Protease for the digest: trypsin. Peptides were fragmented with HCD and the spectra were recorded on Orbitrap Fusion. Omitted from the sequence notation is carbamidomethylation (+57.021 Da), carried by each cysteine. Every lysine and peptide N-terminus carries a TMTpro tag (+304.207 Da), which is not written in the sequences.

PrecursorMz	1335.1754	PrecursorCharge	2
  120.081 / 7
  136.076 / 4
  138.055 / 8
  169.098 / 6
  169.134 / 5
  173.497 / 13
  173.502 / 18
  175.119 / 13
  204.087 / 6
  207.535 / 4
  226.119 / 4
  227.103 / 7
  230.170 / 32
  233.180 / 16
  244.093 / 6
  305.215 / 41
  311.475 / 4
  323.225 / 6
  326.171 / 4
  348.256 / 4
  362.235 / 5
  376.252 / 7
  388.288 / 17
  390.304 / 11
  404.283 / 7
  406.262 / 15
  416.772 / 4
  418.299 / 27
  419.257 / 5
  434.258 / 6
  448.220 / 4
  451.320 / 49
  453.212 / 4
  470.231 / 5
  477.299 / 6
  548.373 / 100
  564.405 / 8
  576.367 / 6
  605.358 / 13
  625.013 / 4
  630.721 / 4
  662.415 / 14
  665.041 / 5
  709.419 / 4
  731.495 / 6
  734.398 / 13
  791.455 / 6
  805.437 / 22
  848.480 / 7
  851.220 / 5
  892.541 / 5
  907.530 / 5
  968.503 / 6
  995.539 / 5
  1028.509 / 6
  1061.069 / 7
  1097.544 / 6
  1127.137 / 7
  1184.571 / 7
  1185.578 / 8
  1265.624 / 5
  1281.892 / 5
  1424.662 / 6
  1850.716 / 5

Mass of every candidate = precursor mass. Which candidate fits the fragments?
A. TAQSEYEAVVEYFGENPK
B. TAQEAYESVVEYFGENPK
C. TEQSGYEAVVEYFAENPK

Answer: B, TAQEAYESVVEYFGENPK. Ion types: b and y; matched: 10 for A, 14 for B and 5 for C.

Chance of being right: 0.90
Peak identities:
  548.373 y2
  451.320 y1
  305.215 whole tag
  805.437 b5
  406.262 b1
  662.415 y3
  734.398 b4
  605.358 b3
  1185.578 b8 M+1
  1184.571 b8
  848.480 y5
  120.081 imm F
  477.299 b2
  1097.544 b7
  968.503 b6
  244.093 int(EN)
  791.455 y4
  1265.624 b9-H2O
  995.539 y6
  136.076 imm Y